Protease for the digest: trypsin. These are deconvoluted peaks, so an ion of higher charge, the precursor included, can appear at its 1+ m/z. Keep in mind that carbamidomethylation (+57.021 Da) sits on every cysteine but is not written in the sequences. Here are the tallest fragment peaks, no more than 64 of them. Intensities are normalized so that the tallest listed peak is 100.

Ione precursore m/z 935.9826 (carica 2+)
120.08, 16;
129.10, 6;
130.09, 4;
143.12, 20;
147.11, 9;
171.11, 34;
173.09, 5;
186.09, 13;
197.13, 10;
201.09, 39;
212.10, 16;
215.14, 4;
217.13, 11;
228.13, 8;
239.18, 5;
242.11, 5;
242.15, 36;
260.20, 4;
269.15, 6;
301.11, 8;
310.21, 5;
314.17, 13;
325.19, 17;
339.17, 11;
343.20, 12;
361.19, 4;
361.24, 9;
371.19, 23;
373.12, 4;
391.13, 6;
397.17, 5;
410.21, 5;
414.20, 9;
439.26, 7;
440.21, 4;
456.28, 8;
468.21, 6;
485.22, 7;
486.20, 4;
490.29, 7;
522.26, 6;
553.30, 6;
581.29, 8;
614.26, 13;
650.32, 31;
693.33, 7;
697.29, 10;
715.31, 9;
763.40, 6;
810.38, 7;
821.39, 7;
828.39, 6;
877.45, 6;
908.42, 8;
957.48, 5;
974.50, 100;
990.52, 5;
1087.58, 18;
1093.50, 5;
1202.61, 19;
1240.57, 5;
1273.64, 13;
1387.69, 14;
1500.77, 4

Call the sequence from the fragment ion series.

Precursor record: m/z 935.9826 | charge 2+ | neutral mass 1869.951 Da.

The y-ion series, read from the C-terminus, with a start of 19.018 (water plus a proton):
y1 147.11: +128.09 = K
y2 260.20: +113.09 = L/I
y3 361.24: +101.04 = T
y4 490.29: +129.05 = E
y5 650.32: +160.03 = C(+57.02)
y6 763.40: +113.08 = L/I
y7 877.45: +114.05 = N
y8 974.50: +97.05 = P
y9 1087.58: +113.08 = L/I
y10 1202.61: +115.03 = D
y11 1273.64: +71.03 = A
y12 1387.69: +114.05 = N
y13 1500.77: +113.08 = L/I
Whole peptide (MH+) minus the last y ion: 370.19 = a gap (residues unknown)

With a proton (1.007) as the starting point, the b ladder from the N-terminus reads:
b2 171.11: +170.10 = tentatively A + V, or G + L/I, order unknown
b3 242.15: +71.04 = A
b4 371.19: +129.04 = E

Result: {170.10}AELNADLPNLCETLK, incomplete where a mass is shown. Read L as L or I.

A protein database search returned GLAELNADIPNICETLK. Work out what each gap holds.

- GL: calculated 170.106, observed 170.10
Whole peptide: calculated 1869.951 Da, measured 1869.951.

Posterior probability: 0.99
Ion assignments:
ion	m/z
y1 +K	147.11
y2 +L	260.20
y3 +T	361.24
y4 +E	490.29
y5 +C	650.32
y6 +I	763.40
y7 +N	877.45
y8 +P	974.50
y9 +I	1087.58
y10 +D	1202.61
y11 +A	1273.64
y12 +N	1387.69
y13 +L	1500.77
b2 +GL	171.11
b3 +A	242.15
b4 +E	371.19
y1-H2O	129.10
y1-NH3	130.09
y8-NH3	957.48
b6-NH3	581.29
a2	143.12
a4	343.20
int. AE-CO	173.09
int. NA	186.09
int. TL-H2O	197.13
int. AE	201.09
int. PN	212.10
int. TL	215.14
int. LN	228.13
int. NAD	301.11
int. LAE	314.17
int. IPN	325.19
int. CET-H2O	373.12
int. CET	391.13
int. LNAD	414.20
int. DIPN	440.21
int. PNIC	485.22
int. PNICE	614.26
int. PNICET	715.31